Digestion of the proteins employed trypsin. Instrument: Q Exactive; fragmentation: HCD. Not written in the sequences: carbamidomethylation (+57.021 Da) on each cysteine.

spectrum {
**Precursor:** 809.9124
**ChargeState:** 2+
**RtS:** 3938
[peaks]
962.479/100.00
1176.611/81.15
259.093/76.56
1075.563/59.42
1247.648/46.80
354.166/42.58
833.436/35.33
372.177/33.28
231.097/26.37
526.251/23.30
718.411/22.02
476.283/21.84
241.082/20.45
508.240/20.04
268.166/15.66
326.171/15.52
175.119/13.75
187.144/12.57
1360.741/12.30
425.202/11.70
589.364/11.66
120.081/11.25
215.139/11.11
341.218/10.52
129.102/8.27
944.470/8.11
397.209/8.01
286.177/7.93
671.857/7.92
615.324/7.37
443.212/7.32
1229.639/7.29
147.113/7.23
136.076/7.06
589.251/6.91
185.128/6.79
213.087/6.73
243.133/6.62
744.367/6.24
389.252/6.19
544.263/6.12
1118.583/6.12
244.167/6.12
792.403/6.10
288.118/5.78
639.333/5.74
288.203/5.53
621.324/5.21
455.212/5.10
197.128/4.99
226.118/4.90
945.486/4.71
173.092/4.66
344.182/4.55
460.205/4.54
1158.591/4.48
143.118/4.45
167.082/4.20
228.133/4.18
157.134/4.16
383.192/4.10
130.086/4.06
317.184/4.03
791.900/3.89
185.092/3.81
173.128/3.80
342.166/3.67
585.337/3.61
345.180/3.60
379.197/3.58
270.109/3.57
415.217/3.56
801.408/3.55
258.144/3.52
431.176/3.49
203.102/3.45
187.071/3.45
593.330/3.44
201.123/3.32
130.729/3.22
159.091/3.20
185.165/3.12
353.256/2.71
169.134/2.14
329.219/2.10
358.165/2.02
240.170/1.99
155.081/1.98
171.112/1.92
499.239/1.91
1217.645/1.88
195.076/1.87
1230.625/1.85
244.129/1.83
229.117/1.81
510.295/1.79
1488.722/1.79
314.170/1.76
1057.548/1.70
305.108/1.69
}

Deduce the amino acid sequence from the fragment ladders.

Neutral precursor mass: 1617.810 Da, from m/z 809.9124 at charge 2+.

Reading from the C-terminal end, the y series starts at water plus a proton (19.018):
y1 175.119: +156.101 = R
y2 288.203: +113.084 = L/I
y3 389.252: +101.049 = T
y4 476.283: +87.031 = S
y5 589.364: +113.081 = L/I
y6 718.411: +129.047 = E
y7 833.436: +115.025 = D
y8 962.479: +129.043 = E
y9 1075.563: +113.084 = L/I
y10 1176.611: +101.048 = T
y11 1247.648: +71.037 = A
y12 1360.741: +113.093 = L/I
Remainder from the last y ion to MH+: 258.08 = a gap consistent with E + E

b ions in order from the N-terminus, measured from a proton (1.007):
b2 259.093: +258.086 = a gap consistent with E + E
b3 372.177: +113.084 = L/I
b4 443.212: +71.035 = A
b5 544.263: +101.051 = T

Combined: <gap 258.086>LATLEDELSTLR. These steps give only the mass of each gap. L = Leu or Ile.

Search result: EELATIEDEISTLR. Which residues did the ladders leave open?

258.086 = EE (calculated 258.085)
Peptide mass: 1617.810 Da (calculated).

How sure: very strong
Annotation: 155.081 internal-AT-H2O, 157.134 internal-LA-CO, 173.092 internal-AT, 173.128 internal-IS-CO, 175.119 y1, 185.128 internal-LA, 187.144 internal-TI-CO, 197.128 internal-TI-H2O, 201.123 internal-IS, 215.139 internal-TI, 231.097 a2, 241.082 b2-H2O, 243.133 internal-EL, 259.093 b2, 268.166 internal-LAT-H2O, 286.177 internal-LAT, 288.203 y2, 314.170 internal-ELA, 344.182 a3, 354.166 b3-H2O, 372.177 b3, 389.252 y3, 415.217 a4, 425.202 b4-H2O, 443.212 b4, 476.283 y4, 526.251 b5-H2O, 544.263 b5, 589.364 y5, 615.324 y11-H2O++, 639.333 b6-H2O, 718.411 y6, 833.436 y7, 944.470 y8-H2O, 962.479 y8, 1057.548 y9-H2O, 1075.563 y9, 1158.591 y10-H2O, 1176.611 y10, 1229.639 y11-H2O, 1230.625 y11-NH3, 1247.648 y11, 1360.741 y12